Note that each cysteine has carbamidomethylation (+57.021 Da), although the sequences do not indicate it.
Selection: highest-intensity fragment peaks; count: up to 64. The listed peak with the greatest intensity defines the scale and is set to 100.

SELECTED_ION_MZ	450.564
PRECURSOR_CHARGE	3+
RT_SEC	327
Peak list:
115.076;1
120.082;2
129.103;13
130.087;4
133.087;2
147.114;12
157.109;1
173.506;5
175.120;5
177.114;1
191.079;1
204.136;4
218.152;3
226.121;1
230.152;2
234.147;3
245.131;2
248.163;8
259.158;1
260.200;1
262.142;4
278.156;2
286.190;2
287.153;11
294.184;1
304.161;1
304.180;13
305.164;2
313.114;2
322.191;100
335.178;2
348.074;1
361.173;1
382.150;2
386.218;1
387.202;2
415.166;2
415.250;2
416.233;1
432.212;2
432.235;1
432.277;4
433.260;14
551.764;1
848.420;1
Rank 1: KAGSSAGANKDDTK - weak
Neutral mass: 1348.670 Da
Assigned peaks: 129.103 -> y1-18, 147.114 -> y1, 248.163 -> y2, 130.087 -> y1-17, 230.152 -> y2-18, 848.420 -> y8, 551.764 -> b12(2+)

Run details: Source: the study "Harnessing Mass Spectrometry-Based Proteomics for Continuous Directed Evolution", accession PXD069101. Organism(s): Saccharomyces cerevisiae. Sample details: method: nano C18 LC, Orbitrap Fusion DDA, label-free. Digest: trypsin. Frag. method: HCD.